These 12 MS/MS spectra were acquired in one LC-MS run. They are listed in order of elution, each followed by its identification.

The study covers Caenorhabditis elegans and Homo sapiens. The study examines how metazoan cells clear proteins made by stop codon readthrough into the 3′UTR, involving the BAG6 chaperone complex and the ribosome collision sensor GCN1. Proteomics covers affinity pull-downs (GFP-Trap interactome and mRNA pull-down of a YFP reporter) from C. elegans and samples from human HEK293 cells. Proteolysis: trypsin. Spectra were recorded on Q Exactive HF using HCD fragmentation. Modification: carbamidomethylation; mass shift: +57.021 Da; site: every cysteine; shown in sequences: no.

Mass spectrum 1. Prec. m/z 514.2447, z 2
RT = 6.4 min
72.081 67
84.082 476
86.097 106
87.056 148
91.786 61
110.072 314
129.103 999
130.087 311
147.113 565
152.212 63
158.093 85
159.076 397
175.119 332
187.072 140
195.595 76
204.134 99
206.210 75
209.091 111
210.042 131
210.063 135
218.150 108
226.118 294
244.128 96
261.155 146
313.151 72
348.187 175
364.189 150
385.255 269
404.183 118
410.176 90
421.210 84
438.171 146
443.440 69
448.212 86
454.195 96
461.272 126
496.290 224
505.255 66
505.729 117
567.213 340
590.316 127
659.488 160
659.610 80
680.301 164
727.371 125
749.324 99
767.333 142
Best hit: DANHEISNK - confident
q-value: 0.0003; Organism: Caenorhabditis elegans; Observed mass: 1026.475 Da; Residues whose order the peaks leave open: D1-A2
Labelled peaks: [(147.113, "y1"), (261.155, "y2"), (348.187, "y3"), (461.272, "y4"), (590.316, "y5"), (727.371, "y6"), (364.189, "y6++"), (421.210, "y7++"), (187.072, "b2"), (438.171, "b4"), (567.213, "b5"), (680.301, "b6"), (767.333, "b7"), (129.103, "y1-H2O"), (130.087, "y1-NH3"), (244.128, "y2-NH3"), (448.212, "y8-NH3++"), (749.324, "b7-H2O"), (159.076, "a2"), (410.176, "a4"), (505.729, "precursor-NH3++"), (84.082, "immonium K-NH3"), (86.097, "immonium L/I"), (87.056, "immonium N"), (110.072, "immonium H")]

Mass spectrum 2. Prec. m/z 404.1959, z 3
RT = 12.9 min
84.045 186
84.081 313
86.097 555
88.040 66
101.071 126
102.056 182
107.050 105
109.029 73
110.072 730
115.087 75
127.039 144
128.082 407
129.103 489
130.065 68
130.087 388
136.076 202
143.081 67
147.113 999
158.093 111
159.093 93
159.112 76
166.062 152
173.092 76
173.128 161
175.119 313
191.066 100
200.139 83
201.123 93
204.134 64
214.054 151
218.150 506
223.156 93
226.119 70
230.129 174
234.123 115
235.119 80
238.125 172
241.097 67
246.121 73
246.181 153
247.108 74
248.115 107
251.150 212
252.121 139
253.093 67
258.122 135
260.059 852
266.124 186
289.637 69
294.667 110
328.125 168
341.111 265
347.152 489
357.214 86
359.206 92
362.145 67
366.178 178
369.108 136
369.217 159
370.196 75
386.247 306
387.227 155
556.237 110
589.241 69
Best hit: GAHPQDTEEVK - fairly confident
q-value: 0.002; Organism: Caenorhabditis elegans; Observed mass: 1209.566 Da; Residues whose order the peaks leave open: G1-H3, P4-Q5, D6-E9
Labelled peaks: [(147.113, "y1"), (246.181, "y2"), (266.124, "b3"), (246.121, "b5++"), (129.103, "y1-H2O"), (130.087, "y1-NH3"), (357.214, "y3-H2O"), (248.115, "b3-H2O"), (589.241, "b6-NH3"), (101.071, "a2"), (84.045, "immonium E-H2O"), (84.081, "immonium K-NH3"), (88.040, "immonium D"), (102.056, "immonium E"), (110.072, "immonium H")]

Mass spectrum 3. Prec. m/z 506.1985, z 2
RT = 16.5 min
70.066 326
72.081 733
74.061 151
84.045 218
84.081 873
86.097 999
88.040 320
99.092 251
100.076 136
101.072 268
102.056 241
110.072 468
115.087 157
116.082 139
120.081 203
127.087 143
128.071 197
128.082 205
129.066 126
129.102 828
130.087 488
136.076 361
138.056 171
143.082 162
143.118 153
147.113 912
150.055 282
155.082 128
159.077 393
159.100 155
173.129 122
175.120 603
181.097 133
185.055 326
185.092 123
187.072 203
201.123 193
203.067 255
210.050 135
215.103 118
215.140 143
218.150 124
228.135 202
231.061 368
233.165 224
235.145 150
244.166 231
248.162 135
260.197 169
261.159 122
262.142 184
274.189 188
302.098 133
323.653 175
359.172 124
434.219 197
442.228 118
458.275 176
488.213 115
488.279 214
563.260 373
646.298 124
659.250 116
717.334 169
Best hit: DDAM[+15.9949]ECVR - confident
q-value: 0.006; Organism: Caenorhabditis elegans; Observed mass: 1010.382 Da; Residues whose order the peaks leave open: none
Labelled peaks: [(175.120, "y1"), (274.189, "y2"), (434.219, "y3"), (563.260, "y4"), (231.061, "b2"), (302.098, "b3"), (646.298, "y5-CH4SO"), (717.334, "y6-CH4SO"), (88.040, "a1"), (203.067, "a2"), (72.081, "immonium V"), (84.045, "immonium E-H2O"), (102.056, "immonium E")]

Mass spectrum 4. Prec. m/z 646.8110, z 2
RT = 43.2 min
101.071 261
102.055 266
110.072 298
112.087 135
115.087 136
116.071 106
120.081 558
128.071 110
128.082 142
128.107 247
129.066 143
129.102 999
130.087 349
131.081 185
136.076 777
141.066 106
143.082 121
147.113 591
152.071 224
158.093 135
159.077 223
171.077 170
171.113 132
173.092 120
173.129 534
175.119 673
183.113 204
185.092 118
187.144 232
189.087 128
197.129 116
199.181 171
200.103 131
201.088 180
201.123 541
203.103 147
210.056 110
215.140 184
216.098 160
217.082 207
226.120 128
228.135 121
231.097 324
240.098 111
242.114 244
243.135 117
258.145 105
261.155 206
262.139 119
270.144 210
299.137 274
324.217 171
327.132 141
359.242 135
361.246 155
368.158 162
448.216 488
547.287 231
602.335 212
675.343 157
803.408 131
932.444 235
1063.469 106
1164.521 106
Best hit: KTDGSIQDWDK - fairly confident
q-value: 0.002; Organism: Caenorhabditis elegans; Observed mass: 1291.607 Da; Residues whose order the peaks leave open: D3-D8
Labelled peaks: [(147.113, "y1"), (262.139, "y2"), (448.216, "y3"), (1063.469, "y9"), (1164.521, "y10"), (129.102, "y1-H2O"), (130.087, "y1-NH3"), (101.071, "immonium Q")]

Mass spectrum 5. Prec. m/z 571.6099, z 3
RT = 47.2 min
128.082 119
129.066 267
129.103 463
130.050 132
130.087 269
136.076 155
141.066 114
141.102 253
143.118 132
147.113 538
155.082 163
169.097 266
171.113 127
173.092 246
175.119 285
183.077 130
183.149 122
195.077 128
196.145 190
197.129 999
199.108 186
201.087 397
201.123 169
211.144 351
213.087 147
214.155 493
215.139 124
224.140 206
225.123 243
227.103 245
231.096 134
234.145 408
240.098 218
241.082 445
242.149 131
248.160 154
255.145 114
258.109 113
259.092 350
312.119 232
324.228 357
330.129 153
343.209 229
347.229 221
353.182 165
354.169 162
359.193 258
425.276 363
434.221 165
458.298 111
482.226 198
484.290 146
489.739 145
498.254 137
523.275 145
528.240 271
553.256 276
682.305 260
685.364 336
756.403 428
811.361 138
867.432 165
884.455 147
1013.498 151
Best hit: QLEEAEEQANSHLSK - confident
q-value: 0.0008; Organism: Caenorhabditis elegans; Observed mass: 1711.808 Da; Residues whose order the peaks leave open: Q1-L2, E3-E6, N10-S11
Labelled peaks: [(147.113, "y1"), (234.145, "y2"), (347.229, "y3"), (484.290, "y4"), (685.364, "y6"), (756.403, "y7"), (884.455, "y8"), (1013.498, "y9"), (242.149, "b2"), (129.103, "y1-H2O"), (130.087, "y1-NH3"), (867.432, "y8-NH3"), (434.221, "y8-NH3++"), (498.254, "y9-H2O++"), (224.140, "b2-H2O"), (225.123, "b2-NH3"), (353.182, "b3-H2O"), (354.169, "b3-NH3"), (482.226, "b4-H2O"), (553.256, "b5-H2O"), (682.305, "b6-H2O"), (811.361, "b7-H2O"), (214.155, "a2"), (312.119, "internal EEA-H2O"), (330.129, "internal EEA")]

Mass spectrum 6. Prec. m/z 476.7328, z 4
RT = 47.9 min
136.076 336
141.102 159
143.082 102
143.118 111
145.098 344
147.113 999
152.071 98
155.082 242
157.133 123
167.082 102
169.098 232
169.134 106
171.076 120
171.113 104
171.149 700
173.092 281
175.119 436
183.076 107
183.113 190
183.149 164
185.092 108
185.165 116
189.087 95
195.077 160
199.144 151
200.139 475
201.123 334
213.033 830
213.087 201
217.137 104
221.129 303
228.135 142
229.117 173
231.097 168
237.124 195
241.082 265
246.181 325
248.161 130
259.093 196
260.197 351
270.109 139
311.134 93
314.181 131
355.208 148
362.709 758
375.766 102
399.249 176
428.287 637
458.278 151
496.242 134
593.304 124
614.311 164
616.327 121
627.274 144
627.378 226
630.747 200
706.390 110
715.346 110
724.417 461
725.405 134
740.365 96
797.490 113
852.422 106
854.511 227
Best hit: VVEEEEIHSHGDDPALK - fairly confident
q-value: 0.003; Observed mass: 1902.902 Da; Residues whose order the peaks leave open: E3-S9, H10-D13, P14-A15
Labelled peaks: [(147.113, "y1"), (260.197, "y2"), (428.287, "y4"), (852.422, "y8"), (199.144, "b2"), (715.346, "y13-H2O++"), (171.149, "a2")]

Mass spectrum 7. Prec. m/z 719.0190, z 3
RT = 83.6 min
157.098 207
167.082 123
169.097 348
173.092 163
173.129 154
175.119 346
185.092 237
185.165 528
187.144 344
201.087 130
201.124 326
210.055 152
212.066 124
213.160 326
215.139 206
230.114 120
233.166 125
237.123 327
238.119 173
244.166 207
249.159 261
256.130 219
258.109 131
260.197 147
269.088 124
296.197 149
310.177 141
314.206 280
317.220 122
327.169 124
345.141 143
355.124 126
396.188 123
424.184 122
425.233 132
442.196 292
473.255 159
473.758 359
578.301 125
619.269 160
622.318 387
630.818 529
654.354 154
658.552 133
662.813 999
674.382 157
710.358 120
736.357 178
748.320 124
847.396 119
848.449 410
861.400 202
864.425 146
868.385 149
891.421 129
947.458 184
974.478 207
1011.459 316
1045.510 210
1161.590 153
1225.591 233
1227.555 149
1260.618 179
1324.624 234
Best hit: LYPSAADIPPYVHHGTM[+15.9949]NR - fairly confident
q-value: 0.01; Organism: Caenorhabditis elegans; Observed mass: 2154.035 Da; Residues whose order the peaks leave open: L1-P3, S4-I8, P10-V12, H13-N18
Labelled peaks: [(175.119, "y1"), (868.385, "y7"), (1227.555, "y10"), (1324.624, "y11"), (662.813, "y11++"), (891.421, "y16++"), (1260.618, "y11-CH4SO"), (630.818, "y11-CH4SO++"), (710.358, "y12-H2O++"), (249.159, "a2")]

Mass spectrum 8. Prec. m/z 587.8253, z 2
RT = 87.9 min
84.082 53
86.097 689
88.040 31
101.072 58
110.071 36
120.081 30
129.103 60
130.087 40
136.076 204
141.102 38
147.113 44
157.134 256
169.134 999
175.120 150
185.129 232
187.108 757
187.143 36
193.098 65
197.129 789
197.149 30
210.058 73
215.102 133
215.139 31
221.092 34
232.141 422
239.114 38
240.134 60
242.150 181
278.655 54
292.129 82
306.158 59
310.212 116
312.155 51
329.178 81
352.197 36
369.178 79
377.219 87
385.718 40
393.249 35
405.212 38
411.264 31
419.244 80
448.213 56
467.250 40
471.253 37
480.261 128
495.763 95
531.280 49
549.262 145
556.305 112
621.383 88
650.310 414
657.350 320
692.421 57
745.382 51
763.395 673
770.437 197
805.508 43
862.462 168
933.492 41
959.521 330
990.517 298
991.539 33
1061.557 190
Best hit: IAGYITHLMR - confident
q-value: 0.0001; Organism: Caenorhabditis elegans; Observed mass: 1173.636 Da; Residues whose order the peaks leave open: none
Labelled peaks: [(175.120, "y1"), (306.158, "y2"), (419.244, "y3"), (556.305, "y4"), (657.350, "y5"), (329.178, "y5++"), (770.437, "y6"), (385.718, "y6++"), (933.492, "y7"), (467.250, "y7++"), (990.517, "y8"), (495.763, "y8++"), (1061.557, "y9"), (531.280, "y9++"), (185.129, "b2"), (242.150, "b3"), (405.212, "b4"), (157.134, "a2"), (377.219, "a4"), (292.129, "internal AGY"), (352.197, "internal ITH"), (86.097, "immonium L/I"), (110.071, "immonium H"), (136.076, "immonium Y")]

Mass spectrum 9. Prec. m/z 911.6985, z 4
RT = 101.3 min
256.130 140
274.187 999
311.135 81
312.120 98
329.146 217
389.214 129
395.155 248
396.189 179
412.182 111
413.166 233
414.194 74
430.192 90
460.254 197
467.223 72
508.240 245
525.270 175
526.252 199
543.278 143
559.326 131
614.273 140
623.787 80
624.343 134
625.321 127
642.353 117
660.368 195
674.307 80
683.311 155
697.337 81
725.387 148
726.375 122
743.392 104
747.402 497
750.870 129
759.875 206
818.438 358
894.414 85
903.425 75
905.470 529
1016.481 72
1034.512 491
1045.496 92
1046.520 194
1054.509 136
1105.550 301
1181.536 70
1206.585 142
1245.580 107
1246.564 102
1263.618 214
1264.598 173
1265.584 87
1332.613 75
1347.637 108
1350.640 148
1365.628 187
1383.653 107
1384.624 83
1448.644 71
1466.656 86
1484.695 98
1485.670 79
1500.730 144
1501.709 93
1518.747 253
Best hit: QAETLVTPVSSPHASDTTTTTPASGTAESASTVADVR - confident
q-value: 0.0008; Organism: Caenorhabditis elegans; Observed mass: 3642.765 Da; Residues whose order the peaks leave open: Q1-E3, P8-T21, P22-A23, G25-T26, V36-R37
Labelled peaks: [(274.187, "y2"), (389.214, "y3"), (460.254, "y4"), (559.326, "y5"), (660.368, "y6"), (747.402, "y7"), (818.438, "y8"), (905.470, "y9"), (1034.512, "y10"), (1105.550, "y11"), (1263.618, "y13"), (1350.640, "y14"), (1518.747, "y16"), (759.875, "y16++"), (1501.709, "y31++"), (329.146, "b3"), (430.192, "b4"), (543.278, "b5"), (743.392, "b7"), (1500.730, "y16-H2O"), (750.870, "y16-H2O++"), (311.135, "b3-H2O"), (312.120, "b3-NH3"), (412.182, "b4-H2O"), (413.166, "b4-NH3"), (525.270, "b5-H2O"), (526.252, "b5-NH3"), (625.321, "b6-NH3"), (725.387, "b7-H2O"), (726.375, "b7-NH3"), (903.425, "b18-NH3++"), (1054.509, "b21-H2O++"), (256.130, "internal PAS")]

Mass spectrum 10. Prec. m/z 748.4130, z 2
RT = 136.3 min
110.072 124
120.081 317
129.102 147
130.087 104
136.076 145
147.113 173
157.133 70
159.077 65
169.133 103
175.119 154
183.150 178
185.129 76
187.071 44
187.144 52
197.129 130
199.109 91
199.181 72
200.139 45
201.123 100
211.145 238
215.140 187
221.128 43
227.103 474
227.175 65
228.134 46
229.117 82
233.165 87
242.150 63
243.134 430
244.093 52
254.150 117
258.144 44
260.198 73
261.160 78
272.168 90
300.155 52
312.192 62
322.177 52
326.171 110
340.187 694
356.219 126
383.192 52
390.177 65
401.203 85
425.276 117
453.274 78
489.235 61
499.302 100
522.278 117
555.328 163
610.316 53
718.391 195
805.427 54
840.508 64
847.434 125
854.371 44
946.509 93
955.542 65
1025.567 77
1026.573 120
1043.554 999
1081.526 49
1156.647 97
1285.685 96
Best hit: LPELPVEYPSVPR - confident
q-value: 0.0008; Organism: Caenorhabditis elegans; Observed mass: 1494.811 Da; Residues whose order the peaks leave open: L1-P2, P9-V11
Labelled peaks: [(175.119, "y1"), (272.168, "y2"), (555.328, "y5"), (718.391, "y6"), (847.434, "y7"), (946.509, "y8"), (1043.554, "y9"), (522.278, "y9++"), (1156.647, "y10"), (1285.685, "y11"), (211.145, "b2"), (340.187, "b3"), (453.274, "b4"), (322.177, "b3-H2O"), (183.150, "a2"), (312.192, "a3"), (425.276, "a4"), (169.133, "internal PV-CO"), (197.129, "internal PV"), (199.109, "internal PE-CO"), (201.123, "internal VE-CO"), (215.140, "internal EL-CO"), (227.103, "internal PE"), (229.117, "internal VE"), (243.134, "internal EL"), (326.171, "internal PVE"), (489.235, "internal PVEY"), (136.076, "immonium Y")]

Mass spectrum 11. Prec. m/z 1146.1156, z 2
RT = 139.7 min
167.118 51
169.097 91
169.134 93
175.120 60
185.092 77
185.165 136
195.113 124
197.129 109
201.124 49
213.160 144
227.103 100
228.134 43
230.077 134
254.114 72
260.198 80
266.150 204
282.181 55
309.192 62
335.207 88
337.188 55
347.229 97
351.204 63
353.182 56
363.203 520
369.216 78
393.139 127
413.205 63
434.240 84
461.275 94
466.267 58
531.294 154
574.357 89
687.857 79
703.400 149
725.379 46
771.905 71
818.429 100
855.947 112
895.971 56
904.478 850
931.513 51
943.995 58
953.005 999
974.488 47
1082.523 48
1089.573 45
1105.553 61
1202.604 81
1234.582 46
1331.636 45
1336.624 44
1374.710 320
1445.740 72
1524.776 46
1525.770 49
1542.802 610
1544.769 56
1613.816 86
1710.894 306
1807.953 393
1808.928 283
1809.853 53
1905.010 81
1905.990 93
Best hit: VLSSPPPAPAPTSSAIDELNSLK - confident
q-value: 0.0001; Organism: Caenorhabditis elegans; Observed mass: 2290.217 Da; Residues whose order the peaks leave open: V1-L2, P7-A8, P11-S13, S14-A15, L22-K23
Labelled peaks: [(260.198, "y2"), (347.229, "y3"), (461.275, "y4"), (574.357, "y5"), (703.400, "y6"), (818.429, "y7"), (931.513, "y8"), (1089.573, "y10"), (1374.710, "y13"), (687.857, "y13++"), (1445.740, "y14"), (1542.802, "y15"), (771.905, "y15++"), (1710.894, "y17"), (855.947, "y17++"), (1807.953, "y18"), (904.478, "y18++"), (1905.010, "y19"), (953.005, "y19++"), (213.160, "b2"), (1525.770, "y15-NH3"), (895.971, "y18-NH3++"), (943.995, "y19-H2O++"), (282.181, "b3-H2O"), (369.216, "b4-H2O"), (466.267, "b5-H2O"), (185.165, "a2"), (167.118, "internal PP-CO"), (169.097, "internal PA"), (185.092, "internal SP"), (195.113, "internal PP"), (201.124, "internal LS"), (228.134, "internal LN"), (266.150, "internal PPA"), (337.188, "internal PAPA"), (363.203, "internal PPPA"), (434.240, "internal PPAPA"), (531.294, "internal PPPAPA")]

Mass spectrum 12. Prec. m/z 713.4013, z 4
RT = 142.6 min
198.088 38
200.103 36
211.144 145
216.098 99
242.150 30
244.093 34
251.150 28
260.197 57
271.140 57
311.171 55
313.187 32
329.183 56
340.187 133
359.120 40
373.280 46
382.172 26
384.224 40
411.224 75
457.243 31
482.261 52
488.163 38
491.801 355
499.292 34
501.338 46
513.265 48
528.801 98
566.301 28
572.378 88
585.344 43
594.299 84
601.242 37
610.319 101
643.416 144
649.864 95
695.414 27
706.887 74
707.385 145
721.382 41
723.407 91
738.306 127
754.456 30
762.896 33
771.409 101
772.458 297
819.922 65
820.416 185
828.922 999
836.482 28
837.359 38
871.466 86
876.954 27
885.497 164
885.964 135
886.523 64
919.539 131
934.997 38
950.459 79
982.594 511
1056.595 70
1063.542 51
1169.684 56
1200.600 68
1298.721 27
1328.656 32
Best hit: NTIQHILVHIENEDIVPLEAAQLLK - confident
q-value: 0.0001; Organism: Caenorhabditis elegans; Observed mass: 2849.576 Da; Residues whose order the peaks leave open: N1-T2, L7-V8, I15-V16, P17-L18, L24-K25
Labelled peaks: [(260.197, "y2"), (373.280, "y3"), (501.338, "y4"), (572.378, "y5"), (643.416, "y6"), (772.458, "y7"), (982.594, "y9"), (491.801, "y9++"), (216.098, "b2"), (329.183, "b3"), (457.243, "b4"), (594.299, "b5"), (707.385, "b6"), (919.539, "b8"), (1056.595, "b9"), (528.801, "b9++"), (1169.684, "b10"), (585.344, "b10++"), (1298.721, "b11"), (649.864, "b11++"), (706.887, "b12++"), (771.409, "b13++"), (828.922, "b14++"), (934.997, "b16++"), (198.088, "b2-H2O"), (311.171, "b3-H2O"), (762.896, "b13-NH3++"), (819.922, "b14-H2O++"), (820.416, "b14-NH3++"), (876.954, "b15-NH3++"), (200.103, "internal AQ"), (211.144, "internal PL"), (242.150, "internal IQ"), (244.093, "internal EN"), (251.150, "internal HI"), (271.140, "internal AAQ"), (313.187, "internal AQL"), (340.187, "internal PLE"), (359.120, "internal NED"), (384.224, "internal AAQL"), (411.224, "internal PLEA"), (482.261, "internal PLEAA"), (488.163, "internal ENED"), (610.319, "internal PLEAAQ")]